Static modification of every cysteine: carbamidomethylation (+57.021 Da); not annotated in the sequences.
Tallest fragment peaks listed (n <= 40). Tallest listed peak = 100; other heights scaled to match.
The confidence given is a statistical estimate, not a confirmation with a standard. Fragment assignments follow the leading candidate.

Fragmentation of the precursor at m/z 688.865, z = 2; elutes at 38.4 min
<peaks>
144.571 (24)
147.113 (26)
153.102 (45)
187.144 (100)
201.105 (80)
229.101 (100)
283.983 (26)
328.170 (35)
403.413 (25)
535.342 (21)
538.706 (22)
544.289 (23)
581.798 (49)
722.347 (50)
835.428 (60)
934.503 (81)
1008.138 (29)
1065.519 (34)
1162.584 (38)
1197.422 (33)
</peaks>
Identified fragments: 147.113 [y1 +K]; 722.347 [y6]; 835.428 [y7 +I]; 934.503 [y8 +V]; 1065.519 [y9 +M]; 1162.584 [y10 +P]; 581.798 [y10^2]; 187.144 [a2]; 201.105 [internal PM-CO]; 229.101 [internal PM]; 328.170 [internal PMV]
Top hit: TIPMVINAFNEK
Confidence: 99%
PTMs: none; Elemental formula: C62H101N15O18S; Calculated monoisotopic mass: 1375.7170 Da; Explained intensity: 72%; Cleavages seen: 6 of 11; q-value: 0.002; Neutral mass: 1375.715 Da; Residues whose order the peaks leave open: T1-I2, N7-E11

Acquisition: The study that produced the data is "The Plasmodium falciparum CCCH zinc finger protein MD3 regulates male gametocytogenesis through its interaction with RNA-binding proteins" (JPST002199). Recorded for this sample: organism: Plasmodium falciparum. Protease used: trypsin. Acquired with HCD fragmentation.